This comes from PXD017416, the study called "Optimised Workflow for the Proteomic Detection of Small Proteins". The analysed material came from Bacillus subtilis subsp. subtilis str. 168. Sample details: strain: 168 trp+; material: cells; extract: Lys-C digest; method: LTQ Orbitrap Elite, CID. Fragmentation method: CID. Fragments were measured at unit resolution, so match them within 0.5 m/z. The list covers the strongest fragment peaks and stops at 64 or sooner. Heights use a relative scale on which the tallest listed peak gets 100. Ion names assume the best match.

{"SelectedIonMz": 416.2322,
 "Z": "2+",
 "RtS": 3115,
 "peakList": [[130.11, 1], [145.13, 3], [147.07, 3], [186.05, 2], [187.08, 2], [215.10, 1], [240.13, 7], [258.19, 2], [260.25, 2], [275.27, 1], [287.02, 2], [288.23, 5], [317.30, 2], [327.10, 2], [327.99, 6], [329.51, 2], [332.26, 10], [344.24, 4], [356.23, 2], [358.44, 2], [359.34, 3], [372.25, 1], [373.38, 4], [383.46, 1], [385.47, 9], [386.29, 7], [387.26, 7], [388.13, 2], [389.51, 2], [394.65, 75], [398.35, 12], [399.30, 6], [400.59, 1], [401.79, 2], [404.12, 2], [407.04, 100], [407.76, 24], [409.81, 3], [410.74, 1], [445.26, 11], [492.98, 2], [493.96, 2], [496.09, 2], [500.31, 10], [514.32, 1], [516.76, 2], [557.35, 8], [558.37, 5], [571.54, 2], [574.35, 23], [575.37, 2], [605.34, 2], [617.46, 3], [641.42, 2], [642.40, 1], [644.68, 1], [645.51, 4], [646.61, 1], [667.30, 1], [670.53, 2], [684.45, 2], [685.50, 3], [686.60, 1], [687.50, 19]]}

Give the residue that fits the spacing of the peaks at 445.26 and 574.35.
The distance between the peaks is 129.09, which fits the residue mass of glutamate (E), 129.04.

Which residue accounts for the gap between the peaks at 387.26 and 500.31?
A difference of 113.05 is observed; it matches leucine or isoleucine (L/I), residue mass 113.08.

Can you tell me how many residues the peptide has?
The peptide is 7 residues long.

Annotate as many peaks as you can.
y1 147.07
y3 332.26
y4 445.26
y5 574.35
y6 687.50
y6++ 344.24
b1 145.13
b3 387.26
b4 500.31
b6 685.50
b2-H2O 240.13
a3 359.34
p-H2O++ 407.04
b3 isotope 388.13
y5 isotope 575.37
b6 isotope 686.60

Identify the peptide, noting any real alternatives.
- (carb)-TIEIGQK, probability 0.90